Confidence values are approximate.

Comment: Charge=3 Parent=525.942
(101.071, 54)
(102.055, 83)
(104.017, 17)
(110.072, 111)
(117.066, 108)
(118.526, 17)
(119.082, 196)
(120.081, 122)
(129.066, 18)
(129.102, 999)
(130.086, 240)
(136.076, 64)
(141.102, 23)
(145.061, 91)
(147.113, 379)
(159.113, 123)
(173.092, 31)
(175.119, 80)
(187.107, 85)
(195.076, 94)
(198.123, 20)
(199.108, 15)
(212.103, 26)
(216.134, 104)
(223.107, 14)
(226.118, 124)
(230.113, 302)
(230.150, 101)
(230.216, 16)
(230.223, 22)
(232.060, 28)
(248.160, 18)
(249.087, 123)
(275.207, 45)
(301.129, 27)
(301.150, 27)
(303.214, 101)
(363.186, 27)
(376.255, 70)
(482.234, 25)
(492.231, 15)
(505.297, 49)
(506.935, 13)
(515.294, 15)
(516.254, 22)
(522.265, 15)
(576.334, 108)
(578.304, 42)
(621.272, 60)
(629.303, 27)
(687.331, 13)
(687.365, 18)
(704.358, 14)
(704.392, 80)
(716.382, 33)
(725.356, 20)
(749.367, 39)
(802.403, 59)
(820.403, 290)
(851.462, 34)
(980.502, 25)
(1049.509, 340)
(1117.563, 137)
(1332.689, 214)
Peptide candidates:
1. GSVSKHEFQAETKK, 99%
PTMs: none; Elemental formula: C68H110N20O23; Order taken from the database: S4-K5
Peaks accounted for: 101.071 (imm Q), 102.055 (imm E), 110.072 (imm H), 117.066 (a2), 120.081 (imm F), 129.102 (y1-H2O), 130.086 (y1-NH3), 145.061 (b2), 147.113 (y1), 216.134 (a3), 226.118 (b3-H2O), 275.207 (y2), 363.186 (b7²⁺), 376.255 (y3), 482.234 (int(SKHE)), 492.231 (b9-NH3²⁺), 505.297 (y4), 506.935 (y13³⁺), 576.334 (y5), 578.304 (b6-H2O), 687.365 (y6-NH3), 704.392 (y6), 716.382 (y12²⁺), 725.356 (b7), 851.462 (y7), 980.502 (y8), 1117.563 (y9), 1332.689 (y11)

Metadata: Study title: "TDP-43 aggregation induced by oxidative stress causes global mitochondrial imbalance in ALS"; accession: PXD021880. Sample: Mus musculus. Cleaved with trypsin. Instrument of acquisition: Q Exactive HF. Fragments with a clear isotope pattern were recalculated as singly charged ions.